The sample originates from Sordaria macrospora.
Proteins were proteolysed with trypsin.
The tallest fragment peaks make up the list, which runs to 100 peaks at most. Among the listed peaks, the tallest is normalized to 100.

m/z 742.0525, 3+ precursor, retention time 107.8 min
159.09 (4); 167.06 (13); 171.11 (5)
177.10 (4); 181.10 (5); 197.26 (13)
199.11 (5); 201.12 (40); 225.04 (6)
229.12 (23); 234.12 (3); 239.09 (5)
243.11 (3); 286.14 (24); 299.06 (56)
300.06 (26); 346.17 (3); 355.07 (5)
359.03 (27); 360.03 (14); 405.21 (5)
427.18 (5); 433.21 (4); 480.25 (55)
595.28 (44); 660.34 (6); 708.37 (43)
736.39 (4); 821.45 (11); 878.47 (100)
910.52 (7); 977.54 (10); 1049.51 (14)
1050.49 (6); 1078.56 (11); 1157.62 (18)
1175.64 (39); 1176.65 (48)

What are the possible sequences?
DLGFAGVQNFPTVGLIDGTFR
Confidence in the match: 99%

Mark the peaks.
y4 480.25; y5 595.28; y6 708.37; y7 821.45; y8 878.47; y9 977.54; y11 1175.64; b2 229.12; b3 286.14; b4 433.21; b7 660.34; b10 1049.51; y6-NH3++ 346.17; y11-H2O 1157.62; a2 201.12; a4 405.21; int. LG 171.11; int. PT-H2O 181.10; int. PT 199.11; int. QN 243.11; y11 13C 1176.65

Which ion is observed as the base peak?
m/z 878.47 is y8: the last 8 residues (GLIDGTFR), charge 1+.

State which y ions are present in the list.
y4, y5, y6, y7, y8, y9 and y11.

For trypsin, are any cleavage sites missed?
There are none.

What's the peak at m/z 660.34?
Assignment for m/z 660.34: b7, i.e. the first 7 residues (DLGFAGV), charge 1+.